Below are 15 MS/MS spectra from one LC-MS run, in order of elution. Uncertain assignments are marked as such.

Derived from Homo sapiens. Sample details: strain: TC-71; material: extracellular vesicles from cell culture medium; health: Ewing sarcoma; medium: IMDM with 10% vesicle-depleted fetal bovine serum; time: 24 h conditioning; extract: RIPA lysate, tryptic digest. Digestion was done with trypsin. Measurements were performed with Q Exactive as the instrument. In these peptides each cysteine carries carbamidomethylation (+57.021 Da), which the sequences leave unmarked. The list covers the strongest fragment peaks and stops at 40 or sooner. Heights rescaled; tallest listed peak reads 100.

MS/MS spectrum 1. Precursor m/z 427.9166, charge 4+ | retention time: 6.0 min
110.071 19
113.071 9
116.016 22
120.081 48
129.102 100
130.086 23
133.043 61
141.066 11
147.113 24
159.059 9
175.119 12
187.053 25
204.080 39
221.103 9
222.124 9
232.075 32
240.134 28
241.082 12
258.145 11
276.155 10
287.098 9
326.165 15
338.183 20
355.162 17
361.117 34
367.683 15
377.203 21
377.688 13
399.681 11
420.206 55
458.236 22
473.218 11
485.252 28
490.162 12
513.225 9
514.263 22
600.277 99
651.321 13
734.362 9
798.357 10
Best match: CAEENCFM[+15.9949]HHTEK (very strong, 99%)
PTMs: oxidation on M8
Calculated monoisotopic mass: 1707.6440 Da
Matched intensity: 56%
From protein: Complement C3 (C3, Q2UVX4)
Residues: 1511-1523
Observed mass: 1707.637 Da
Stretches of unproven order: C1-A2, N5-C6
Fragment annotation: y1-18 at 129.102, a1 at 133.043, imm F at 120.081, a2 at 204.080, b3 at 361.117, b2 at 232.075, y1 at 147.113, y1-17 at 130.086, y4 at 514.263, y3 at 377.203, imm H at 110.071, y6-64^2+ at 367.683, y5^2+ at 326.165, y5 at 651.321, b4 at 490.162, y6^2+ at 399.681, y7^2+ at 473.218, y2-18 at 258.145, y6 at 798.357, y2 at 276.155, y6-64 at 734.362

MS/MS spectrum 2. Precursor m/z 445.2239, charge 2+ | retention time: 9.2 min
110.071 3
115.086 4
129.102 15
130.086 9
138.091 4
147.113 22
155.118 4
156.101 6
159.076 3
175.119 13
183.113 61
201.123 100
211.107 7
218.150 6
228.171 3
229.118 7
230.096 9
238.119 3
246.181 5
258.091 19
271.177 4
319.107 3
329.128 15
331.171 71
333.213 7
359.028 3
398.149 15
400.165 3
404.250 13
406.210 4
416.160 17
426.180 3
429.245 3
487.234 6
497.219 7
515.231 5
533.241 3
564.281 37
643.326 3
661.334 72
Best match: EVPCASVK (strong, 95%)
PTMs: only the fixed ones
Calculated monoisotopic mass: 888.4375 Da
Matched intensity: 74%
From protein: Complement component C7 (C7, P10643)
Residues: 430-437
Observed mass: 888.433 Da
Stretches of unproven order: E1-V2
Fragment annotation: a2 at 201.123, y6 at 661.334, y6^2+ at 331.171, y5 at 564.281, y1 at 147.113, int PC at 258.091, int PCAS at 416.160, y1-18 at 129.102, int PCA at 329.128, y4 at 404.250, y1-17 at 130.086, int PC-28 at 230.096, y3 at 333.213, b2-18 at 211.107, b2 at 229.118, int PCASV at 515.231, y2 at 246.181, int CAS at 319.107, y6-18 at 643.326, int AS at 159.076, y2-18 at 228.171

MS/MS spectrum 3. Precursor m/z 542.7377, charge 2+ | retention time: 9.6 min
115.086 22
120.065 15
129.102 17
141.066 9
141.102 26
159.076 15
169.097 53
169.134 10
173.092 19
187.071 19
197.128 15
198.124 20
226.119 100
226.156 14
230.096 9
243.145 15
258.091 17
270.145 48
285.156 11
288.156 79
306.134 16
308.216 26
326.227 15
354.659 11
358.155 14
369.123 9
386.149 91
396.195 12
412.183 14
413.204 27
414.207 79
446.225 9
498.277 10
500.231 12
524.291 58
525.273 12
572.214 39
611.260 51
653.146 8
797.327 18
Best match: no confident match
Observed mass: 1083.461 Da

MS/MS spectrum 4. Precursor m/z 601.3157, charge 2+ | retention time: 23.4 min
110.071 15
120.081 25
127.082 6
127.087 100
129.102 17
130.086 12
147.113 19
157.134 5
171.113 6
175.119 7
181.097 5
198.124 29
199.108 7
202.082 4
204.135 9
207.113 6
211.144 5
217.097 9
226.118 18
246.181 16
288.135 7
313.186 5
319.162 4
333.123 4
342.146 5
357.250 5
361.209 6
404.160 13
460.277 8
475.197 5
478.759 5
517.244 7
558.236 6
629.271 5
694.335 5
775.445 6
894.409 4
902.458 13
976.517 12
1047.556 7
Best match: unassigned
Observed mass: 1200.617 Da

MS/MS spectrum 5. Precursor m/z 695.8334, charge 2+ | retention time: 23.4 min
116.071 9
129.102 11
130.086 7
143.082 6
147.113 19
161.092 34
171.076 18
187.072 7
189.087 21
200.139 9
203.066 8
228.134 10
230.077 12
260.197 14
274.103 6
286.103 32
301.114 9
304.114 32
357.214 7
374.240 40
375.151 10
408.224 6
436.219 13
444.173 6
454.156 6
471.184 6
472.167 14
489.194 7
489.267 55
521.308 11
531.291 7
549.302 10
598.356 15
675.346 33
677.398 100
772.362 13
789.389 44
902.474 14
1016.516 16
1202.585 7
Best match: unidentified
Observed mass: 1389.652 Da

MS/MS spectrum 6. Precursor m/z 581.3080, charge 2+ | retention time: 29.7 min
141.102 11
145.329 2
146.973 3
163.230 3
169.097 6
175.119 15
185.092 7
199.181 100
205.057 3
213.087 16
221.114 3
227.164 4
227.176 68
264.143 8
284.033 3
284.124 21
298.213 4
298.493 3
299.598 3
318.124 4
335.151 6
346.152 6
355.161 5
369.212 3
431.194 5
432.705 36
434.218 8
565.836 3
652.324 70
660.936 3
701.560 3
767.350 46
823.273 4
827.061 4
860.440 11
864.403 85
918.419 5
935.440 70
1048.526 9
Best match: LIANTLCNSR (weak, 40%)
Observed mass: 1160.601 Da
Fragment annotation: a2 at 199.181, y7 at 864.403, y8 at 935.440, b2 at 227.176, y7^2+ at 432.705, y1 at 175.119, y9 at 1048.526, y8-17 at 918.419, b3 at 298.213

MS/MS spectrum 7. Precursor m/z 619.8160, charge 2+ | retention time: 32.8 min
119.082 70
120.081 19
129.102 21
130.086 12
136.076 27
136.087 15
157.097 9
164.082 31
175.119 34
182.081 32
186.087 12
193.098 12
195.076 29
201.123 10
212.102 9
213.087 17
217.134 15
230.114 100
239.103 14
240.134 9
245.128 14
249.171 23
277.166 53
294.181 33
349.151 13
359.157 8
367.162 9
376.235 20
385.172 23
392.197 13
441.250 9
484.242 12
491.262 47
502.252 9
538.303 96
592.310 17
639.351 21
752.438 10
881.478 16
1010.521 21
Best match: no confident match
Observed mass: 1237.617 Da

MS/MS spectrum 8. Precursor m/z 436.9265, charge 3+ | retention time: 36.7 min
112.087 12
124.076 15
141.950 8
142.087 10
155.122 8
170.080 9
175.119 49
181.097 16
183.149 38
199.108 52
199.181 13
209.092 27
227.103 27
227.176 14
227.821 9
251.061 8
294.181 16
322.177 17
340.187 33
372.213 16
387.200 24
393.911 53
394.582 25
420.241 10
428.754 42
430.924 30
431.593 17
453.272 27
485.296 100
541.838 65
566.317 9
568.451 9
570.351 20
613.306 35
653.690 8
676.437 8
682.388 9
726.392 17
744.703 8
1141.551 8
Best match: not identified
Observed mass: 1307.758 Da

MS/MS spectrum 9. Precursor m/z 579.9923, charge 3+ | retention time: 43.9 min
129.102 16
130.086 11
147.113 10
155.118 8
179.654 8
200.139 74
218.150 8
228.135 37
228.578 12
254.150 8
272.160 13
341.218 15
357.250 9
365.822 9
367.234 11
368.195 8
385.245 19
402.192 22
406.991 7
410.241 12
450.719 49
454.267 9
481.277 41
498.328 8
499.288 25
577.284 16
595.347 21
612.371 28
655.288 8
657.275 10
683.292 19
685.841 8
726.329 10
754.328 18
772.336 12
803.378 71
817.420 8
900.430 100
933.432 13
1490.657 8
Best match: NIINKPRVNEDANLK (moderate, 70%); NLLLNHMIKDQLASK (very weak, 5%)
Observed mass: 1736.955 Da
Fragment annotation under the best match: a2 at 200.139, b2 at 228.135, y1-18 at 129.102, b3 at 341.218, b7-17^2+ at 410.241, y1-17 at 130.086, y1 at 147.113

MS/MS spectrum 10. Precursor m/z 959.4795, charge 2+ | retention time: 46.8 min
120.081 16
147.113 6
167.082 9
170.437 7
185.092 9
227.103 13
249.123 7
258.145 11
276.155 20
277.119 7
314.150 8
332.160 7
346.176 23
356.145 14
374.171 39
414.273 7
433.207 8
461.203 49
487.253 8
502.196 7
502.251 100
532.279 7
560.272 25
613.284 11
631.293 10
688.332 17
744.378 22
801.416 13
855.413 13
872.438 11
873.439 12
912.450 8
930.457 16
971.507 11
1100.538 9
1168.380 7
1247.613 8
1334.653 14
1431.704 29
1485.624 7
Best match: unidentified
Observed mass: 1916.944 Da

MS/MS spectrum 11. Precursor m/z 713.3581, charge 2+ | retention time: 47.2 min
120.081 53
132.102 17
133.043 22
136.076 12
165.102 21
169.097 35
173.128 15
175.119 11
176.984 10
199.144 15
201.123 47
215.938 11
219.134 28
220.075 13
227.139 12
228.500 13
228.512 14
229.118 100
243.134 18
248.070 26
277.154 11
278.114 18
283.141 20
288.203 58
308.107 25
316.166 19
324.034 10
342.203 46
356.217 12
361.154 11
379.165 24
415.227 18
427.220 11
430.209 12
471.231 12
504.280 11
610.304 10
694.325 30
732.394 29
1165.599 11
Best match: unknown
Observed mass: 1424.702 Da

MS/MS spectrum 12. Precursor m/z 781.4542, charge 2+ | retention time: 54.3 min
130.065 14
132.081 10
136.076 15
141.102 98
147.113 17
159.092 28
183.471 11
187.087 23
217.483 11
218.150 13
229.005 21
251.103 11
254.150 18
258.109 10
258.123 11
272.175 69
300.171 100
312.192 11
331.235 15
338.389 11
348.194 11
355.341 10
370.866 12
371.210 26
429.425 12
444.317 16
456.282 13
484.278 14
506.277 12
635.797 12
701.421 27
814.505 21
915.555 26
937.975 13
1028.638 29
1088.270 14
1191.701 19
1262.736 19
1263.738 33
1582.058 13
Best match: LWAYLTIQELLAK (very strong, 99%)
PTMs: none
Calculated monoisotopic mass: 1560.8916 Da
Matched intensity: 58%
From protein: Inter-alpha-trypsin inhibitor heavy chain H1 (ITIH1, P19827)
Residues: 565-577
Observed mass: 1560.894 Da
Stretches of unproven order: L1-W2, Q8-E9
Fragment annotation: b2 at 300.171, a2 at 272.175, y9 at 1028.638, imm W at 159.092, y6 at 701.421, y8 at 915.555, b3 at 371.210, y7 at 814.505, y10 at 1191.701, y11 at 1262.736, y1 at 147.113, y4 at 444.317, y3 at 331.235, imm Y at 136.076, int IQEL at 484.278, int LTIQ at 456.282, y2 at 218.150, int AYL at 348.194, int WA at 258.123, int QE at 258.109

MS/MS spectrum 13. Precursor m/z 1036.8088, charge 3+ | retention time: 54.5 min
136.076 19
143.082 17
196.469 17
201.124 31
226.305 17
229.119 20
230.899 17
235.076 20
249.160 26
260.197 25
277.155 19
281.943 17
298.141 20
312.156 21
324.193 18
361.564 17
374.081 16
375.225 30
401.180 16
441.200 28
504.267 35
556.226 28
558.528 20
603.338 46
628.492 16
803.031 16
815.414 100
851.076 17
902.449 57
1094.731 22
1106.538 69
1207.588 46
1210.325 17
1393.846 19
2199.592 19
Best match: YLGDQDATM[+15.9949]SILDISMMTGFSPDVEDLK (very weak, 30%); YLGDQDATMSILDISM[+15.9949]MTGFSPDVEDLK (very weak, 30%); YLGDQDATMSILDISMM[+15.9949]TGFSPDVEDLK (very weak, 30%)
From protein: Complement C3 (C3, Q2UVX4)
Residues: 1391-1418
Observed mass: 3107.405 Da
Fragment annotation under the best match: y7 at 815.414, y10 at 1106.538, y8 at 902.449, y11 at 1207.588, y5 at 603.338, y4 at 504.267, int SI at 201.124, y3 at 375.225, int PDVE at 441.200, int PDVED at 556.226, a2 at 249.160, y2 at 260.197, int PDV at 312.156, int M[+15.9949]S at 235.076, int LD at 229.119, b2 at 277.155, imm Y at 136.076

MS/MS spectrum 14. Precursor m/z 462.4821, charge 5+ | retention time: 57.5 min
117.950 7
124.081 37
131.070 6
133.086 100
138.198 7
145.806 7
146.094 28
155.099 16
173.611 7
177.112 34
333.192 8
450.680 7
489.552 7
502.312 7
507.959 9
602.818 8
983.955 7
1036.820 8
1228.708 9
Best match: no peptide assigned
Observed mass: 2307.374 Da

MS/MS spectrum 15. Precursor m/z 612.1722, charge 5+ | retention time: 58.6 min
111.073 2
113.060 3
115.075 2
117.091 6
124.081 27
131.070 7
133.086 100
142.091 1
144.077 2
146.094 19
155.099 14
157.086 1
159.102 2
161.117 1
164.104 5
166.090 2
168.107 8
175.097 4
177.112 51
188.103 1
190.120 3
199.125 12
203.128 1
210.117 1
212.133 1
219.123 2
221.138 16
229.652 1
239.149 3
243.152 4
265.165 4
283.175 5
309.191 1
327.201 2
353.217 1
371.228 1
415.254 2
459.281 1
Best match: none found
Observed mass: 3055.825 Da